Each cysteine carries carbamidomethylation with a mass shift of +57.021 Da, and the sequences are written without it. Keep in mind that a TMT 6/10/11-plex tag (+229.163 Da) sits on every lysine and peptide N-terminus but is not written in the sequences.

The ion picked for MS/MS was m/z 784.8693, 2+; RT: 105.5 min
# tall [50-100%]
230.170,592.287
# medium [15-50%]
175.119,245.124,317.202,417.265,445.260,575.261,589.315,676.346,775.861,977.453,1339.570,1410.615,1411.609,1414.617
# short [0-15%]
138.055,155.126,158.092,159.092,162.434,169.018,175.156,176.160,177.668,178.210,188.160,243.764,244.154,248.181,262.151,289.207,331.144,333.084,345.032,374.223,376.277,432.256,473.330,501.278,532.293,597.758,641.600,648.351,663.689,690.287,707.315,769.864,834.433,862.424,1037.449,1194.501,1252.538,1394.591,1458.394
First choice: SGASGSWDCGLSR 99%
PTMs: only the fixed ones
Monoisotopic mass: 1567.7252 Da
Precursor error: -0.7 ppm
Explained intensity: 73%
Bonds covered: 12 of 12
Protein match: Docking protein 1 (DOK1, Q99704)
Measured neutral mass: 1567.724 Da
Order not fixed by the main ion series: none
Ions assigned: {"y1-NH3+": 158.092, "immonium W": 159.092, "y1+": 175.119, "whole tag": 230.170, "y2-NH3+": 245.124, "y2+": 262.151, "a1+": 289.207, "b1+": 317.202, "int(CGL)": 331.144, "int(DCG)": 333.084, "b2+": 374.223, "a3+": 417.265, "y4+": 432.256, "b3+": 445.260, "b4+": 532.293, "y5-NH3+": 575.261, "b5+": 589.315, "y5+": 592.287, "a6+": 648.351, "b6+": 676.346, "y6-NH3+": 690.287, "y6+": 707.315, "prec-H2O++": 775.861, "a7+": 834.433, "b7+": 862.424, "b8+": 977.453, "y9+": 1037.449, "b10+": 1194.501, "y12+": 1252.538}

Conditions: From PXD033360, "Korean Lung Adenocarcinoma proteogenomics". The sample analysed here came from Homo sapiens. Conditions of this sample: material: lung tissue; clinical group: never-smoker lung adenocarcinoma without EGFR or ALK alteration; extract: tryptic peptides, high-pH reversed-phase fraction, global proteome; fraction: 6. Digested with trypsin. The peptide ions were fragmented by HCD; the mass spectrometer was Q Exactive.